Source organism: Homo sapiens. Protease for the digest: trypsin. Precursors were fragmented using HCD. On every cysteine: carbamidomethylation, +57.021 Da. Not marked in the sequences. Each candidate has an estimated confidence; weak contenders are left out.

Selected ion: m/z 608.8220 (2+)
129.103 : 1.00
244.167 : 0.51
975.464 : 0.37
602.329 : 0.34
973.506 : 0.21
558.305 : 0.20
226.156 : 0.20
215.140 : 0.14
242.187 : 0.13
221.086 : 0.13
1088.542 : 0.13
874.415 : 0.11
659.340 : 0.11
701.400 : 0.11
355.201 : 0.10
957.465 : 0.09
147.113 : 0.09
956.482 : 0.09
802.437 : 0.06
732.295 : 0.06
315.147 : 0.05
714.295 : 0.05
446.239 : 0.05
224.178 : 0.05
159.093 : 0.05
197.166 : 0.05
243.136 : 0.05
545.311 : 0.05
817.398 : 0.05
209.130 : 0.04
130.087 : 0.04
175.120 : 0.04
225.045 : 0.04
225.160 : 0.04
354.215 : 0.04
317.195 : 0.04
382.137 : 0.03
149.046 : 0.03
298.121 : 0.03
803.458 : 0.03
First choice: KLTGGSN[+0.9840]WQPK
Match confidence: 99%
Monoisotopic mass: 1215.6248 Da | Precursor mass error: +3.8 ppm | Share of listed intensity explained: 66% | Bonds covered: 7 of 10 | Protein: Phosphatidylinositol-binding clathrin assembly protein (PICALM, Q13492) | Protein positions: 571-581 | Observed mass: 1215.629 Da
Peak annotations:
* 129.103 = y1-H2O
* 130.087 = y1-NH3
* 147.113 = y1
* 159.093 = immonium W
* 224.178 = b2-H2O
* 225.160 = b2-NH3
* 226.156 = y2-H2O
* 242.187 = b2
* 244.167 = y2
* 354.215 = y3-H2O
* 355.201 = y3-NH3
* 558.305 = y4
* 659.340 = b7
* 817.398 = y7
* 874.415 = y8
* 957.465 = y9-H2O
* 975.464 = y9
* 1088.542 = y10